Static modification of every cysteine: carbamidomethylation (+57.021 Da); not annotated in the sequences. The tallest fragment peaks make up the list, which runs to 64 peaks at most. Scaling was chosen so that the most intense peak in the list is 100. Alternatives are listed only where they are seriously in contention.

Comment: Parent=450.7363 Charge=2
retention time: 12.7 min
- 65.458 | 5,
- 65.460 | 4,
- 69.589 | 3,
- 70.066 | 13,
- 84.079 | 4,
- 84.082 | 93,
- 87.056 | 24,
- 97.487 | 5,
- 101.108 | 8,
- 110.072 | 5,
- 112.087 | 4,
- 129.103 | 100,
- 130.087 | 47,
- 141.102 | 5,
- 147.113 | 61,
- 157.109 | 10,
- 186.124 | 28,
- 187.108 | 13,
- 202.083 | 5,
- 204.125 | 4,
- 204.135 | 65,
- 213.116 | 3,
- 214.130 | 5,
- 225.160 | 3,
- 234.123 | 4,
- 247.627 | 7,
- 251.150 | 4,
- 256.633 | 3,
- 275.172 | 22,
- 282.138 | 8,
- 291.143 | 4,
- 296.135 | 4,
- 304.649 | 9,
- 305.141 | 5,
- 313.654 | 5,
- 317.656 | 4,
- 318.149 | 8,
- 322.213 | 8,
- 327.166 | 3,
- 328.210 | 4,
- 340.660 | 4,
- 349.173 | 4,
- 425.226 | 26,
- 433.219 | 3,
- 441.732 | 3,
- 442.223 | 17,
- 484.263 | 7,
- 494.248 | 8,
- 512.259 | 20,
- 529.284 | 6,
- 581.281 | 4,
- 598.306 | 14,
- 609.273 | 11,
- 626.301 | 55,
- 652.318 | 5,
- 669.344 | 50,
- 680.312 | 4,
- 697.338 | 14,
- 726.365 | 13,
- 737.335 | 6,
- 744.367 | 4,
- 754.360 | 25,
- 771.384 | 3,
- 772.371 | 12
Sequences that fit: {"RGPNSNAGK": "high, 99%"}
Elemental formula: C35H61N15O13 | Monoisotopic mass: 899.4573 Da | Bond coverage: 7 of 8 | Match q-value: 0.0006 | Precursor neutral mass: 899.458 Da
Peaks accounted for: [(129.103, "y1-H2O"), (84.082, "Imm-K-NH3"), (204.135, "y2"), (147.113, "y1"), (626.301, "b6"), (669.344, "a7"), (130.087, "y1-NH3"), (186.124, "y2-H2O"), (425.226, "b4"), (754.360, "b8"), (87.056, "Imm-N"), (275.172, "y3"), (512.259, "b5"), (442.223, "precursor-NH3++"), (697.338, "b7"), (598.306, "a6"), (726.365, "a8"), (70.066, "Imm-P"), (187.108, "y2-NH3"), (609.273, "b6-NH3"), (304.649, "b6-H2O++"), (494.248, "b5-H2O"), (101.108, "Imm-K"), (484.263, "a5"), (247.627, "b5-H2O++"), (737.335, "b8-NH3"), (305.141, "b6-NH3++"), (202.083, "NS internal"), (214.130, "b2"), (313.654, "b6++"), (112.087, "Imm-R-NH3"), (349.173, "b7++"), (680.312, "b7-NH3"), (744.367, "y8"), (340.660, "b7-NH3++"), (213.116, "b4++"), (441.732, "precursor-H2O++"), (256.633, "b5++")]

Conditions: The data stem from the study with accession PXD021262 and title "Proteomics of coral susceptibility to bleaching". Experimental condition: organism: Montipora capitata; material: coral tissue and skeletal matrix. Digestion enzyme: trypsin. The spectra come from Q Exactive, and fragmentation was by HCD.